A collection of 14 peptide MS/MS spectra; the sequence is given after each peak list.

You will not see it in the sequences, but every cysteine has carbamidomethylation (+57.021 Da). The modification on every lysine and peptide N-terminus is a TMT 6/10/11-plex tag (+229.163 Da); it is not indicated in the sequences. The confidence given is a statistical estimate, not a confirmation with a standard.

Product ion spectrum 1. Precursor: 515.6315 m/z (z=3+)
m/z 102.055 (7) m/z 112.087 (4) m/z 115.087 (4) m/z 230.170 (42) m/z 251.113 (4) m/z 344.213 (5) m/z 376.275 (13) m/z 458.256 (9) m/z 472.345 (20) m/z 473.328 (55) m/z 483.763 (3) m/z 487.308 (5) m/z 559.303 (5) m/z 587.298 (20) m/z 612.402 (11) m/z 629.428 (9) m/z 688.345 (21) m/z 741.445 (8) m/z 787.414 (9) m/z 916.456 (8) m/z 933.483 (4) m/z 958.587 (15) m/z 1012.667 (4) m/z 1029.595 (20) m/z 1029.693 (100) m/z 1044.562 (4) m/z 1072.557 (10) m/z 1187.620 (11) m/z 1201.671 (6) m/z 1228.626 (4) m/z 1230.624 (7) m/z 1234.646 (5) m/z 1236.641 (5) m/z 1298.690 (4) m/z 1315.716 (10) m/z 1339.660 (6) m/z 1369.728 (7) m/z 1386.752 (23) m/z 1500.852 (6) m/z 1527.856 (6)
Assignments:
102.055  E immonium
112.087  R-NH3 immonium
230.170  cleaved tag
344.213  b1
376.275  y1
458.256  b2
473.328  y2
559.303  a3
587.298  b3
612.402  y3-NH3
629.428  y3
688.345  b4
741.445  y4-NH3
787.414  b5
916.456  b6
958.587  y6
1044.562  a7
1072.557  b7
1201.671  y8
Top hit: NNETVERPK - 99%
Chemical formula: C60[13C]8H115N17[15N]2O21
Precursor error: +0.2 ppm
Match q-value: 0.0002

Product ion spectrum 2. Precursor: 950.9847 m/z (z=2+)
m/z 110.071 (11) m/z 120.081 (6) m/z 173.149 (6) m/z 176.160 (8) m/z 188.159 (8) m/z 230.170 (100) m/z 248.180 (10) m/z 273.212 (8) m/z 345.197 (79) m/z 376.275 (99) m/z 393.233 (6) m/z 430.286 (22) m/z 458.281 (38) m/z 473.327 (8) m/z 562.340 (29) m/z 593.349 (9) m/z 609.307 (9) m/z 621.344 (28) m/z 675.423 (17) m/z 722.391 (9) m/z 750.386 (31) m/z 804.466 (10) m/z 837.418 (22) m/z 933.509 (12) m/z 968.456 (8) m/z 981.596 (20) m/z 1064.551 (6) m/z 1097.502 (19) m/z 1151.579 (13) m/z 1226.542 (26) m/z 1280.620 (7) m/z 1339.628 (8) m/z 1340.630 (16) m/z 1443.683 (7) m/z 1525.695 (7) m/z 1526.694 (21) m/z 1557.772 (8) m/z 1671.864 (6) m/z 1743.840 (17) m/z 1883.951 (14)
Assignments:
230.170  cleaved tag
345.197  b1
376.275  y1
430.286  a2
458.281  b2
562.340  y3
593.349  a3
621.344  b3
675.423  y4
722.391  a4
750.386  b4
804.466  y5
837.418  b5
933.509  y6
968.456  b6
1064.551  y7
1097.502  b7
1151.579  y8
1226.542  b8
1280.620  y9
1339.628  b9
1443.683  y10
1525.695  b11
Top hit: DIYESMEEIADK - 99%
Chemical formula: C77[13C]8H135N15[15N]2O29S
Precursor error: +0.4 ppm
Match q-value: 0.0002

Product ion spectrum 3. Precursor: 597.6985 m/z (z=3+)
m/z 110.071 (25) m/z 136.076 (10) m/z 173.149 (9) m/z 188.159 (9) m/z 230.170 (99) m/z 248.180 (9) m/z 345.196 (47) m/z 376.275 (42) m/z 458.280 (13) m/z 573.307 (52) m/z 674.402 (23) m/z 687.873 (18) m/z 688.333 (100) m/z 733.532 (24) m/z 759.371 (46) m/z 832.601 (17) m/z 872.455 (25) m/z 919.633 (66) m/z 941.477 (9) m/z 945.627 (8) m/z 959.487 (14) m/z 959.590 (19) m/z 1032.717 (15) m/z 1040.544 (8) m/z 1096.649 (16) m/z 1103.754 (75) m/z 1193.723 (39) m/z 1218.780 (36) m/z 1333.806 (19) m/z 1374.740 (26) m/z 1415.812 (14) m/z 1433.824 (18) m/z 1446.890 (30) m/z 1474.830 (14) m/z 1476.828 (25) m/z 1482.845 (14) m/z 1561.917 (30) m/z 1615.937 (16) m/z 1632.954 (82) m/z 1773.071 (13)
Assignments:
230.170  cleaved tag
345.196  b1
376.275  y1
458.280  b2
573.307  b3
688.333  b4
733.532  y2
759.371  b5
832.601  y3
872.455  b6
919.633  y4
941.477  b7-H2O
959.487  b7
1032.717  y5
1040.544  b8-H2O
1103.754  y6
1218.780  y7
1333.806  y8
1415.812  b9
1446.890  y9
Top hit: DLDDAISVKK - 99%
Chemical formula: C71[13C]12H142N15[15N]3O24
Precursor error: -1.2 ppm
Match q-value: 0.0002

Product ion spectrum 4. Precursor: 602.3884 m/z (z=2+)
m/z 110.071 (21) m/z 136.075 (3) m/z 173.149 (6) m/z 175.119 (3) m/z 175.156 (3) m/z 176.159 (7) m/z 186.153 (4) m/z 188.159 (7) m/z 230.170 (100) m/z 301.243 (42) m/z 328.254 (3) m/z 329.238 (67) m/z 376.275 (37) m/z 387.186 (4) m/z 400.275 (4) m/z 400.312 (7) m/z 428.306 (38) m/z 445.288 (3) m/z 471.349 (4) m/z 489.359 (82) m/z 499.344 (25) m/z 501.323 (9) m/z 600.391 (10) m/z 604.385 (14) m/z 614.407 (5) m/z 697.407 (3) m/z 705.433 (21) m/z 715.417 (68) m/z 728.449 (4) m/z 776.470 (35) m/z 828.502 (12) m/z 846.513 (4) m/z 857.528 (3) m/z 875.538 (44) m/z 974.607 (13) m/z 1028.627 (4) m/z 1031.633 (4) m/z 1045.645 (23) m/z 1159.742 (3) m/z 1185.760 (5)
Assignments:
230.170  cleaved tag
301.243  a1
329.238  b1
376.275  y1
387.186  internal VATD
400.312  a2
428.306  b2
471.349  a3
489.359  y2
499.344  b3
600.391  b4
604.385  y3
697.407  b5-H2O
705.433  y4
715.417  b5
776.470  y5
828.502  b6
857.528  y6-H2O
875.538  y6
Top hit: VVATDIK - 99%
Chemical formula: C49[13C]8H100N10[15N]2O15
Precursor error: -1.5 ppm
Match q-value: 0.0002

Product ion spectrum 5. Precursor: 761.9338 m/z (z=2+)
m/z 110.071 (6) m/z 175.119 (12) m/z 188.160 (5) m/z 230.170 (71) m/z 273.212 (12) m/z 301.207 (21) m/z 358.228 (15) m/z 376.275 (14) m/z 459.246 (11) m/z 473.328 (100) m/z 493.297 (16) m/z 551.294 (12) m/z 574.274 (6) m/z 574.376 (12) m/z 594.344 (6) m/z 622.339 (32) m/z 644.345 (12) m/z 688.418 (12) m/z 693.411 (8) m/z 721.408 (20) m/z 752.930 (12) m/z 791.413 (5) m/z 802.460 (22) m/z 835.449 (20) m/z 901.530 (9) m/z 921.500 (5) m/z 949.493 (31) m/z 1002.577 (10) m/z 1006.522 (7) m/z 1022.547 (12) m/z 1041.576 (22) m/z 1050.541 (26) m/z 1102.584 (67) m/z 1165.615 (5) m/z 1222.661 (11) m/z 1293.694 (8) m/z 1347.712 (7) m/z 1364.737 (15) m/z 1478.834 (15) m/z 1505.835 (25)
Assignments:
230.170  cleaved tag
273.212  a1
301.207  b1
358.228  b2
376.275  y1
473.328  y2
493.297  a3
574.376  y3
594.344  a4
622.339  b4
688.418  y4
693.411  a5
721.408  b5
752.930  prec-H2O(2+)
802.460  y5
835.449  b6
901.530  y6
921.500  a7
949.493  b7
1002.577  y7
1022.547  a8
1050.541  b8
1222.661  y9
Top hit: AGYTVNNTPK - 99%
Chemical formula: C62[13C]8H113N15[15N]2O20
Precursor error: -1.7 ppm
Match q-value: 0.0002

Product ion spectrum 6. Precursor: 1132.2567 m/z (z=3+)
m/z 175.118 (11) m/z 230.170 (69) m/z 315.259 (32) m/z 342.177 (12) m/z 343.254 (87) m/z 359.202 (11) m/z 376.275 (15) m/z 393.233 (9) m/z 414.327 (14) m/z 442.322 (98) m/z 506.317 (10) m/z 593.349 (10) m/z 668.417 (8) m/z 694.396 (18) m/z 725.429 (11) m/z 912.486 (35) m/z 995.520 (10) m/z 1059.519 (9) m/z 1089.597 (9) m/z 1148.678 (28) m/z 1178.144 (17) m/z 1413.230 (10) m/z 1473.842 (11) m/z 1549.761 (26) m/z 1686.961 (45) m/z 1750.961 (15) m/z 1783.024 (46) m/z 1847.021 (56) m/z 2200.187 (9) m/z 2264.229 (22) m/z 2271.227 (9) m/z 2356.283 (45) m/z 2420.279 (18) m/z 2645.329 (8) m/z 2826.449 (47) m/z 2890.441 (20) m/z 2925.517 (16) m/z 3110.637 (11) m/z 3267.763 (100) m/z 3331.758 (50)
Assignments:
175.118  y1
230.170  cleaved tag
315.259  a1
342.177  y3-NH3
343.254  b1
359.202  y3
414.327  a2
442.322  b2
668.417  b4
725.429  y7
912.486  b6
995.520  b7-CH4SO
1059.519  b7
1148.678  y11-CH4SO
1473.842  y14-CH4SO
1686.961  y16-CH4SO
1750.961  y16
Top hit: IVPEEDM(+15.99)PYLPDGRPIDIM(+15.99)LNPLGVPSR - 90%
Chemical formula: C148[13C]4H245N36[15N]O46S2
Precursor error: -1.0 ppm
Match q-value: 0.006

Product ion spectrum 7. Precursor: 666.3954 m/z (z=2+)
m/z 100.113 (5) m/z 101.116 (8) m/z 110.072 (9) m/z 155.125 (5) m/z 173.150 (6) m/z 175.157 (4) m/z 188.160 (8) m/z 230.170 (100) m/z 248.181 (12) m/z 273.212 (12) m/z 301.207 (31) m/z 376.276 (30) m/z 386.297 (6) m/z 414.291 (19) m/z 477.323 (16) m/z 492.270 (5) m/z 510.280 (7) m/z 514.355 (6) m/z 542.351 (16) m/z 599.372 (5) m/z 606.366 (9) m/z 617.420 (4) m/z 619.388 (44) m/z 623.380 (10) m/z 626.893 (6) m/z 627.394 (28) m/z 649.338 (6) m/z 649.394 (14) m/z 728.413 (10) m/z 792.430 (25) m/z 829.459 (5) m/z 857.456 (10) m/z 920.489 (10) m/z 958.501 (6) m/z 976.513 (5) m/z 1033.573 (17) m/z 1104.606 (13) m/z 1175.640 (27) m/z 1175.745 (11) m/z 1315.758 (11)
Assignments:
110.072  H immonium
230.170  cleaved tag
273.212  a1
301.207  b1
376.276  y1
617.420  y3
Top hit: ANHYLQK - 85%
Chemical formula: C55[13C]8H100N14[15N]2O15
Precursor error: -0.1 ppm
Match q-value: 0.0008

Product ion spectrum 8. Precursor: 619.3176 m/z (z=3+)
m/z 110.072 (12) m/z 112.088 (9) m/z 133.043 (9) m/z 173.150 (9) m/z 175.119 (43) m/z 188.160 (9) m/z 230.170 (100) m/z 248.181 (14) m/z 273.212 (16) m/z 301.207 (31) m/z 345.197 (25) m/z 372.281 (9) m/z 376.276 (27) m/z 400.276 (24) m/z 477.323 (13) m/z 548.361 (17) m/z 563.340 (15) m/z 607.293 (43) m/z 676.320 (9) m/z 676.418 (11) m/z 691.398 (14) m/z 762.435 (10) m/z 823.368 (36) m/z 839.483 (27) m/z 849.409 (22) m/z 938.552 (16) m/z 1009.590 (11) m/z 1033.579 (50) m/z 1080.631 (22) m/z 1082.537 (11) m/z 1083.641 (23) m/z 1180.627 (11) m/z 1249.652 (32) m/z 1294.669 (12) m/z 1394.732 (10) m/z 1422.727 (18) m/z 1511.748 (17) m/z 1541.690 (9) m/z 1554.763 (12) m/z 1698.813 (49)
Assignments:
112.088  R-NH3 immonium
133.043  C(cam) immonium
175.119  y1
230.170  cleaved tag
345.197  b1
607.293  b3
676.320  y6
823.368  b5
1033.579  y7
1180.627  b6
1249.652  y9
1294.669  b8
1394.732  a9
1422.727  b9
1511.748  y11
Top hit: DFDTDKGGQCVR - 99%
Chemical formula: C72[13C]8H128N20[15N]2O26S
Precursor error: +0.5 ppm
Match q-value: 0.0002

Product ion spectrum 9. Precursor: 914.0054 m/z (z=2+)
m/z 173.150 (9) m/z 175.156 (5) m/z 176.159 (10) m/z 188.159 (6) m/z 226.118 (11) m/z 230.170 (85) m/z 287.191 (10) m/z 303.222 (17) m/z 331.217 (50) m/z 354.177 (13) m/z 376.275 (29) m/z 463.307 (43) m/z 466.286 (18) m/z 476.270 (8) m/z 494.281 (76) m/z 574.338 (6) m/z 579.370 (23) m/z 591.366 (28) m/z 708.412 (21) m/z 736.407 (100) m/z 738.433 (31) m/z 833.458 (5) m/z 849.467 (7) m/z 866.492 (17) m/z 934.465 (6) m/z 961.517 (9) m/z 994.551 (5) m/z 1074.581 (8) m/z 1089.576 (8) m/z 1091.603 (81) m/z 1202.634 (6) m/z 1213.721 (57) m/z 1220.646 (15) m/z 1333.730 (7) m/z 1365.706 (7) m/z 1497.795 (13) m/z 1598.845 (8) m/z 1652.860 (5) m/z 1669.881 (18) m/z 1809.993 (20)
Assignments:
226.118  internal PQ
230.170  cleaved tag
303.222  a1
331.217  b1
354.177  internal PQQ
376.275  y1
463.307  y2
466.286  a2
476.270  b2-H2O
494.281  b2
574.338  y3-NH3
579.370  a3
591.366  y3
708.412  a4
736.407  b4
738.433  y4
833.458  b5
849.467  y5-NH3
866.492  y5
961.517  b6
994.551  y6
1074.581  y7-NH3
1089.576  b7
1091.603  y7
1202.634  y8-H2O
1220.646  y8
1333.730  y9
Top hit: TYIEPQQFQSK - 99%
Chemical formula: C78[13C]8H133N17[15N]2O24
Precursor error: -1.0 ppm
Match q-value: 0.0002

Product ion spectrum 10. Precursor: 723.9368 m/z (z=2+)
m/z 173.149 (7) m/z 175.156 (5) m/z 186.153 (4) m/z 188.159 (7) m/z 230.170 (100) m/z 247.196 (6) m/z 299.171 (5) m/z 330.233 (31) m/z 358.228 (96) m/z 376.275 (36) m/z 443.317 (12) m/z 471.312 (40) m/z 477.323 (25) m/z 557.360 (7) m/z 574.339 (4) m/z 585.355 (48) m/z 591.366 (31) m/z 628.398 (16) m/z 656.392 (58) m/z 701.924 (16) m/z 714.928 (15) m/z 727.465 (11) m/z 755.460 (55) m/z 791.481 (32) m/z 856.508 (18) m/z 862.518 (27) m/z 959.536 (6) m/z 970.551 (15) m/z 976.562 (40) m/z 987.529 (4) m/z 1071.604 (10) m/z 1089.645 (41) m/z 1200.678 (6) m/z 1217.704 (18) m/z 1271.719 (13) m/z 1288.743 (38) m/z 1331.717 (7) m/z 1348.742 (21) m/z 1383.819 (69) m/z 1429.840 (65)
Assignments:
230.170  cleaved tag
299.171  internal LNA
330.233  a1
358.228  b1
376.275  y1
443.317  a2
471.312  b2
477.323  y2
557.360  a3
574.339  y3-NH3
585.355  b3
591.366  y3
628.398  a4
656.392  b4
714.928  prec-H2O(2+)
727.465  a5
755.460  b5
791.481  y5
856.508  b6
862.518  y6
959.536  y7-NH3
970.551  b7
976.562  y7
1071.604  b8
1089.645  y8
Top hit: QLNAVTNTK - 99%
Chemical formula: C57[13C]8H113N15[15N]2O19
Precursor error: -1.2 ppm
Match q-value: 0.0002

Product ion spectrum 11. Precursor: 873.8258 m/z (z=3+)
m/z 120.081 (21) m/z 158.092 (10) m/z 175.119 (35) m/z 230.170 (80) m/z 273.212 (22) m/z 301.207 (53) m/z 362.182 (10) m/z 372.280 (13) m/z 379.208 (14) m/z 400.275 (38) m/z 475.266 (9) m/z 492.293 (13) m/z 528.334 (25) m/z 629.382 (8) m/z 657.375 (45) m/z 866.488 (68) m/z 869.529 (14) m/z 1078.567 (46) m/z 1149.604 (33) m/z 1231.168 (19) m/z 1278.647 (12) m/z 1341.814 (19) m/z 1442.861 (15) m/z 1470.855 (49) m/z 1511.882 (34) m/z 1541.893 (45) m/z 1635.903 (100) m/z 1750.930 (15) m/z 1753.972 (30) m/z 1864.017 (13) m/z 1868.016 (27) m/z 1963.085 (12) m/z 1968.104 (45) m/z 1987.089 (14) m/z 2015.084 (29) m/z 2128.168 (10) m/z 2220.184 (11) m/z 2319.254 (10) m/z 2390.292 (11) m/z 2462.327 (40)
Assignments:
120.081  F immonium
158.092  y1-NH3
175.119  y1
230.170  cleaved tag
273.212  a1
301.207  b1
362.182  y3-NH3
372.280  a2
379.208  y3
400.275  b2
475.266  y4-NH3
492.293  y4
528.334  b3
629.382  a4
657.375  b4
866.488  y7
869.529  b6
1078.567  y9
1149.604  y10
1278.647  y11
1341.814  b8
1442.861  a9
1470.855  b9
1541.893  b10
1635.903  y12
1750.930  y13
1753.972  b12
1864.017  y14
1868.016  b13
1963.085  y15
1987.089  a14
2015.084  b14
2128.168  b15
2220.184  y17
2319.254  y18
Top hit: AVQEVIDKEAPDNFILGFR - 99%
Chemical formula: C114[13C]8H193N27[15N]2O34
Precursor error: +3.1 ppm
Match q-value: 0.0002

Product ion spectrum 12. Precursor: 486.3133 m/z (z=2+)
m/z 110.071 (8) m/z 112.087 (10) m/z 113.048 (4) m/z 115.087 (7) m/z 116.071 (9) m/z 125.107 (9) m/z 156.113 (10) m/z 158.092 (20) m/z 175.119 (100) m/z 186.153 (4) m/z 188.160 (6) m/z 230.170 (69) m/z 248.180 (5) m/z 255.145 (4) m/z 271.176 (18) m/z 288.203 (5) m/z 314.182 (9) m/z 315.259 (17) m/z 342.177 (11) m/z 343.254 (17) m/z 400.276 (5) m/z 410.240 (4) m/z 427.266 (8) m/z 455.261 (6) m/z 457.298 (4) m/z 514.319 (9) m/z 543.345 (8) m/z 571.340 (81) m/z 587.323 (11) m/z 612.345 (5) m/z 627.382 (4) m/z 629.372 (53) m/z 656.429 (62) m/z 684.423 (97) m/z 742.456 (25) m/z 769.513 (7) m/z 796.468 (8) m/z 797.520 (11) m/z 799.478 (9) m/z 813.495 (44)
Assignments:
112.087  R-NH3 immonium
158.092  y1-NH3
175.119  y1
230.170  cleaved tag
271.176  y2-NH3
288.203  y2
315.259  a1
343.254  b1
400.276  b2
457.298  b3
514.319  b4
543.345  a5
571.340  b5
612.345  y7-NH3
629.372  y7
656.429  a6
684.423  b6
Top hit: LGGGGLIR - 98%
Chemical formula: C40[13C]4H79N12[15N]O11
Precursor error: -0.6 ppm
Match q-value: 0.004

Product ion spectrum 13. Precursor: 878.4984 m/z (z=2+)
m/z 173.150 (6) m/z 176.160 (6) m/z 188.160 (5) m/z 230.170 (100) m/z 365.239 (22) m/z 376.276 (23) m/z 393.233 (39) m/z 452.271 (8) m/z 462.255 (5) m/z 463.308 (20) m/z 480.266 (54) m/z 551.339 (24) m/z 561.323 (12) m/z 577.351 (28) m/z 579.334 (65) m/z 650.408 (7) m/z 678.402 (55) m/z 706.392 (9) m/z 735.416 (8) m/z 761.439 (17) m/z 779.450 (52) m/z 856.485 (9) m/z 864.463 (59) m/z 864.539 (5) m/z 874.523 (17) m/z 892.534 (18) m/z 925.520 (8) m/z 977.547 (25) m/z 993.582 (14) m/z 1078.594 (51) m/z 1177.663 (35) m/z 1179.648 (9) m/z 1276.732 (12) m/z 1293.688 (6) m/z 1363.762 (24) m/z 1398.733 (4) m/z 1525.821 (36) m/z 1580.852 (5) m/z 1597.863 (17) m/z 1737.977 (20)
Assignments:
230.170  cleaved tag
365.239  a1
376.276  y1
393.233  b1
452.271  a2
462.255  b2-H2O
463.308  y2
480.266  b2
551.339  a3
561.323  b3-H2O
577.351  y3
579.334  b3
650.408  a4
678.402  b4
706.392  y4
761.439  b5-H2O
779.450  b5
864.463  y6
864.539  a6
874.523  b6-H2O
892.534  b6
977.547  y7
993.582  b7
1078.594  y8
1177.663  y9
1179.648  b9
1276.732  y10
1293.688  b10
1363.762  y11
Top hit: YSVVTITGENSK - 99%
Chemical formula: C72[13C]8H132N16[15N]2O25
Precursor error: +0.1 ppm
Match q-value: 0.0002

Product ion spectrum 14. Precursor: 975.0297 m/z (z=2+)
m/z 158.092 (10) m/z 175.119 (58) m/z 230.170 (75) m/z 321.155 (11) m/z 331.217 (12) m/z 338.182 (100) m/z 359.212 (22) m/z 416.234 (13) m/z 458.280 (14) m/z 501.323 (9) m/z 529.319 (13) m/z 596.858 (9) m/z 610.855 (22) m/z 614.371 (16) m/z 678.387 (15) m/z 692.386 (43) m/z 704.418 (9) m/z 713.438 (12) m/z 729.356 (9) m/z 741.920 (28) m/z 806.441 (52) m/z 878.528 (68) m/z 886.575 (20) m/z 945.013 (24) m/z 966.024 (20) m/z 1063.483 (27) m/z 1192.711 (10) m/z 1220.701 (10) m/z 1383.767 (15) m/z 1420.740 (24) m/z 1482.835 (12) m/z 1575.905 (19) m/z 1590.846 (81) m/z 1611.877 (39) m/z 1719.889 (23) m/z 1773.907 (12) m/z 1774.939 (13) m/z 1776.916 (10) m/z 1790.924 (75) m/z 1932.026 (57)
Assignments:
158.092  y1-NH3
175.119  y1
230.170  cleaved tag
321.155  y2-NH3
331.217  a1
338.182  y2
359.212  b1
416.234  b2
501.323  a3
529.319  b3
610.855  b8(2+)
692.386  b9(2+)
729.356  y5
741.920  b10(2+)
806.441  b11(2+)
886.575  b4
966.024  prec-H2O(2+)
1063.483  y9
1192.711  a8
1220.701  b8
1383.767  b9
1420.740  y10
1482.835  b10
1590.846  y12
1611.877  b11
1774.939  b12
Top hit: EGLKGGGYYVEYR - 99%
Chemical formula: C84[13C]8H139N19[15N]2O25
Precursor error: -0.6 ppm
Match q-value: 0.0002

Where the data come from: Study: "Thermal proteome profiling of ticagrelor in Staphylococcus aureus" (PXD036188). The sample derives from Staphylococcus aureus. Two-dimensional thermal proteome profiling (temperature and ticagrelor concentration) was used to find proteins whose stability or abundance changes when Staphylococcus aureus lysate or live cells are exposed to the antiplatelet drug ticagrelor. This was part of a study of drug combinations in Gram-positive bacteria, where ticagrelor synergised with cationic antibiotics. Digestion protease: trypsin. The measurements were made on Q Exactive.